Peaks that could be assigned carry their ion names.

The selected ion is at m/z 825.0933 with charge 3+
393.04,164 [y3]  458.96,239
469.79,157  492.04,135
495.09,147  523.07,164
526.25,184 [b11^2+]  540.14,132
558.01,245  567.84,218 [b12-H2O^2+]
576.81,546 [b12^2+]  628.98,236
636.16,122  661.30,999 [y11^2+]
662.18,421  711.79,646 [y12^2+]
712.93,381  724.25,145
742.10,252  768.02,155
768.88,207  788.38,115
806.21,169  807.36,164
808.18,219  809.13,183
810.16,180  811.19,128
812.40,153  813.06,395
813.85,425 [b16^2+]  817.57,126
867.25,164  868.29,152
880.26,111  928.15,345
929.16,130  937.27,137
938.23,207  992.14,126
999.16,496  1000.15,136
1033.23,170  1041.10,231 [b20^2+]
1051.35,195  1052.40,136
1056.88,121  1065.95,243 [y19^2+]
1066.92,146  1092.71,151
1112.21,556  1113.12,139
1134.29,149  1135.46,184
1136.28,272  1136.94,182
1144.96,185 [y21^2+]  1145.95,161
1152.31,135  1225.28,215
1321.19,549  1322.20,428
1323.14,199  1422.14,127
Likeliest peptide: IASAPSNVVVLTPDNFQEVVMDK, 0.90
Formula: C109H177N27O36S
Monoisotopic mass: 2472.2570 Da
Precursor mass error: +0.4 ppm
Share of listed intensity explained: 26%
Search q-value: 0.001
Order taken from the database: I1-A2, S3-A4, P5-L11, P13-F16, Q17-V20, M21-K23

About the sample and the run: Enzymatic digestion was performed using trypsin. The data were collected using CID fragmentation. Expect fragment mass errors of up to 0.5 m/z.